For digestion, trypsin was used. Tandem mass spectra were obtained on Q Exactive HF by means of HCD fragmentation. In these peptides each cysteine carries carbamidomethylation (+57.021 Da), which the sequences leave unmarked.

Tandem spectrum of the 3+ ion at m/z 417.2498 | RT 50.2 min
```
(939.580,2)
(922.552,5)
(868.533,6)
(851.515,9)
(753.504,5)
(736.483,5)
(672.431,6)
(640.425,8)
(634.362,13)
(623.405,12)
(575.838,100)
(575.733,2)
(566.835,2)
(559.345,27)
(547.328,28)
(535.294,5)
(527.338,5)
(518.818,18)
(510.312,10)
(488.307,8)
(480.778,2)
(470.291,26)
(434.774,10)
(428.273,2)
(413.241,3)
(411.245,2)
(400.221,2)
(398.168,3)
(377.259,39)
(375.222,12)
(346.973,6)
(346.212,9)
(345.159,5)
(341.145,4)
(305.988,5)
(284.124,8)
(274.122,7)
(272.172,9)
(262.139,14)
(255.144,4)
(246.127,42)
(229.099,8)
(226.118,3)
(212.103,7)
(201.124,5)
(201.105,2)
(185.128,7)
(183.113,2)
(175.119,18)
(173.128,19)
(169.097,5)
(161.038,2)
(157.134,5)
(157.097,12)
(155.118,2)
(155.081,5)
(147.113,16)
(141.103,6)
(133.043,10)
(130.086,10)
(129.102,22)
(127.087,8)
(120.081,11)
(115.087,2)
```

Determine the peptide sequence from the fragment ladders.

With a charge of 3+, the precursor at m/z 417.2498 amounts to 1248.728 Da as a neutral molecule.

y series, reading in from the C-terminus, initial value water plus a proton (19.018):
y1 175.119: +156.101 = R
y2 272.172: +97.053 = P
y3 428.273: +156.101 = R
y4 527.338: +99.065 = V
y5 640.425: +113.087 = L/I
y6 753.504: +113.079 = L/I
y7 868.533: +115.029 = D
y8 939.580: +71.047 = A
Intact peptide (MH+) less the final y ion: 310.15 = residues left unassigned

Combined: <310.15>ADLLVRPR. These steps give only the mass of each gap. Mass does not tell L from I, so L stands for either.

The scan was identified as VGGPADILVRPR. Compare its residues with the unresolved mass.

The gap of 310.15 is VGGP, calculated 310.164.
Calculated mass 1248.730 Da; observed 1248.728 Da.

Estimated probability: 0.99
Ions assigned:
575.838 y11++
377.259 y6++
547.328 y10++
470.291 y8++
129.102 a2+
518.818 y9++
175.119 y1+
623.405 y5-NH3+
157.097 b2+
510.312 y4-NH3+
434.774 y7++
272.172 y2+
851.515 y7-NH3+
346.212 y9+++
640.425 y5+
284.124 int PAD
127.087 int GP-CO
212.103 int GGP
868.533 y7+
141.103 int PA-CO
922.552 y8-NH3+
753.504 y6+
527.338 y4+
736.483 y6-NH3+
155.081 int GP
169.097 int PA
341.145 int GPAD
255.144 y2-NH3+
226.118 int GPA
413.241 int ADIL
411.245 prec-H2O+++
939.580 y8+
566.835 y11-H2O++
428.273 y3+
Another precursor seems to contribute: CLALLDK, 2+, precursor 416.73. Ions: y1+ 147.113, y2+ 262.139, b2+ 274.122, b3+ 345.159, y3+ 375.222, y4+ 488.307, y5+ 559.345, y6+ 672.431